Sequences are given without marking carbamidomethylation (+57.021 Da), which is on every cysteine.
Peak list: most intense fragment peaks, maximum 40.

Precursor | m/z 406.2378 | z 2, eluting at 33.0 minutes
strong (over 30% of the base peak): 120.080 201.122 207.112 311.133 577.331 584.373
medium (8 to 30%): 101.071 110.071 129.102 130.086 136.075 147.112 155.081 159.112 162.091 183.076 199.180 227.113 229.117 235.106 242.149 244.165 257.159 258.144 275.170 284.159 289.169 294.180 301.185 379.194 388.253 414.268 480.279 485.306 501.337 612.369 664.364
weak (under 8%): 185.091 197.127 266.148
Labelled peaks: 101.07 = imm Q, 129.10 = y1-H2O, 130.09 = y1-NH3, 147.11 = y1, 155.08 = a2, 183.08 = b2, 257.16 = y2-H2O, 258.14 = y2-NH3, 275.17 = y2, 311.13 = b3, 388.25 = y3, 501.34 = y4, 612.37 = y5-NH3
Top candidate: (pyro)-QAQLIQK
Certainty: near certain
Mods: cyclisation to pyroglutamate on the N-terminus
Calculated monoisotopic mass: 810.4600 Da
Share of listed intensity explained: 30%
Cleavages seen: 5 of 6
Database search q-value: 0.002
Measured neutral mass: 810.461 Da
Order taken from the database: Q1-A2

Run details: The sample was prepared from Actinia fragacea. Peptides were produced with trypsin as the protease. The mass spectrometer was Q Exactive HF.